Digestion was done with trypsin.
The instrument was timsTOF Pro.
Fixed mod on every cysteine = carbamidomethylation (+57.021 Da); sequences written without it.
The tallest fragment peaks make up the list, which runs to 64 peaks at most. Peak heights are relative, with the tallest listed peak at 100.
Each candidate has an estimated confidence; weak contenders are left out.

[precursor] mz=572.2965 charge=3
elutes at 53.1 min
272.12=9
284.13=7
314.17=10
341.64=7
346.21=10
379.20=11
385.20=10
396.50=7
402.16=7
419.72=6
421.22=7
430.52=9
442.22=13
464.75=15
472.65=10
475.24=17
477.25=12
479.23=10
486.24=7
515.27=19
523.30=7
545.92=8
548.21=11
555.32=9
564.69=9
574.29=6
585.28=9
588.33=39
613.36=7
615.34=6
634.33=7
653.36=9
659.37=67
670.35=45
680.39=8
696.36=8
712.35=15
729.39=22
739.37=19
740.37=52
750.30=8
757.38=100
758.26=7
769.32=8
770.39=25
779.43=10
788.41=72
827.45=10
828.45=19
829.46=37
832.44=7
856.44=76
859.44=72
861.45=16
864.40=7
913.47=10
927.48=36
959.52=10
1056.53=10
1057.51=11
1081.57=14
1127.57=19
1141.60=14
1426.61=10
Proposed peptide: IRVADDSVAEALEQAK
P(correct): 99%
Lower-ranked matches: none found
Modified residues: none
Calculated monoisotopic mass: 1713.8897 Da
Error: -12.8 ppm
Matched intensity: 66%
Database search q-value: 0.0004
Observed mass: 1713.868 Da
Residues whose order the peaks leave open: I1-D5, Q14-K16
Annotation:
y3 346.21
y4 475.24
y5 588.33
y6 659.37
y7 788.41
y8 859.44
b5 555.32
b6 670.35
b7 757.38
b7++ 379.20
b8 856.44
b9 927.48
b10 1056.53
b11 1127.57
y7-H2O 770.39
y8-H2O++ 421.22
b7-H2O 739.37
b7-NH3 740.37
b8-H2O++ 419.72
a7 729.39
a8 828.45
internal AEA 272.12
internal EAL 314.17
internal AEAL 385.20
internal ALEQ 442.22